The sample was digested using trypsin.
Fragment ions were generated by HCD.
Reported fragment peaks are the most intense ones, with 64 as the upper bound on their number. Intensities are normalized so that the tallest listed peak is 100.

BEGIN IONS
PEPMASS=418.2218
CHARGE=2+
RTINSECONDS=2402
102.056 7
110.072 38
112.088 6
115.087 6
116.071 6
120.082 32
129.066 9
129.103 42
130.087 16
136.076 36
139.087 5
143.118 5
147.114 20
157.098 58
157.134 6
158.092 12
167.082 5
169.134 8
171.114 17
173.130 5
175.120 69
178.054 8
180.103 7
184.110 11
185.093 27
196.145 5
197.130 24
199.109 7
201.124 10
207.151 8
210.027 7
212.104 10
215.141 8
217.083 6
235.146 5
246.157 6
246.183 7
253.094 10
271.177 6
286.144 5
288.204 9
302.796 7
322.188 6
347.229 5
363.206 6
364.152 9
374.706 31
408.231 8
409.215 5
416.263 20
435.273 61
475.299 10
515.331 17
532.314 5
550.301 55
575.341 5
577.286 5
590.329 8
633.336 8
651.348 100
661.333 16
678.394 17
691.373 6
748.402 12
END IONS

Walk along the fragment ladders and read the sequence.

With a charge of 2+, the precursor at m/z 418.2218 amounts to 834.429 Da as a neutral molecule.

y ladder, read from the C-terminal end, beginning with water plus a proton (19.018):
y1 175.120: +156.102 = R
y2 288.204: +113.084 = L/I
y3 435.273: +147.069 = F
y4 550.301: +115.028 = D
y5 651.348: +101.047 = T
y6 748.402: +97.054 = P
Remainder from the last y ion to MH+: 87.03 = S

Reading the b ions from the N-terminus, with a proton (1.007) as the start:
b2 185.093: +184.086 = a gap that could be P + S
b3 286.144: +101.051 = T

The peptide that matches is SPTDFIR, with a calculated mass of 834.424 Da. Caveat: nothing in these steps tells L from I.

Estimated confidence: 99%
Peak assignments: {"175.120": "y1 +R", "288.204": "y2 +I", "435.273": "y3 +F", "550.301": "y4 +D", "651.348": "y5 +T", "748.402": "y6 +P", "374.706": "y6²⁺", "185.093": "b2 +SP", "286.144": "b3 +T", "158.092": "y1-NH3", "271.177": "y2-NH3", "633.336": "y5-H2O", "167.082": "b2-H2O", "157.098": "a2", "409.215": "prec-H2O²⁺", "171.114": "PT-CO internal", "199.109": "PT internal", "217.083": "TD internal", "364.152": "TDF internal", "112.088": "imm. R-NH3", "120.082": "imm. F"}